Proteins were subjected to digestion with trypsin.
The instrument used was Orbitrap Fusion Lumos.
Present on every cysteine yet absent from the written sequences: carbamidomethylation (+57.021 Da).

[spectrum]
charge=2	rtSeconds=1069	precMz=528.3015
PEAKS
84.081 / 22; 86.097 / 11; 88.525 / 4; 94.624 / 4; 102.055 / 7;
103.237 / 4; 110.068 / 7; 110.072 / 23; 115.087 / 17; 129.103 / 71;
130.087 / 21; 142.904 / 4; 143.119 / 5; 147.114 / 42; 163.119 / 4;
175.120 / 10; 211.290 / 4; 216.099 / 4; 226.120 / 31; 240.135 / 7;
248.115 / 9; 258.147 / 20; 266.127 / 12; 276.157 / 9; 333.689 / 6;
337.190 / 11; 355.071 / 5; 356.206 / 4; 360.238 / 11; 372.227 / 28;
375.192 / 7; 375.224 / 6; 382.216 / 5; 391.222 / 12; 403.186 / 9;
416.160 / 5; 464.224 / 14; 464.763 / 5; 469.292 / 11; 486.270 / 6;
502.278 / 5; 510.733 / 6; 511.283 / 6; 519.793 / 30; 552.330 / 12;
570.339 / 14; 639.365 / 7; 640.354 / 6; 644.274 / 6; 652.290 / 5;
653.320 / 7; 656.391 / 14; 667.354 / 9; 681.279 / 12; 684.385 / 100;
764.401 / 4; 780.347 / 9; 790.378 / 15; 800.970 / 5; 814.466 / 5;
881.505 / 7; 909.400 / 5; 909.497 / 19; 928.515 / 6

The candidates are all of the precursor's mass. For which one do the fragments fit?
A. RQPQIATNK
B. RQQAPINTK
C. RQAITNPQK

C = RQAITNPQK. How many b and y ions match? 3 for A, 2 for B and 9 for C.

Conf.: 99%
Peak identities: 84.081 = immonium K-NH3 | 86.097 = immonium L/I | 129.103 = y1-H2O+ | 130.087 = y1-NH3+ | 147.114 = y1+ | 216.099 = TN internal | 226.120 = PQ internal | 258.147 = y2-NH3+ | 333.689 = b6-H2O++ | 356.206 = b3+ | 372.227 = y3+ | 382.216 = b7-H2O++ | 391.222 = b7++ | 469.292 = b4+ | 486.270 = y4+ | 519.793 = prec-NH3++ | 552.330 = b5-H2O+ | 570.339 = b5+ | 656.391 = a6+ | 667.354 = b6-NH3+ | 684.385 = b6+ | 881.505 = a8+ | 909.497 = b8+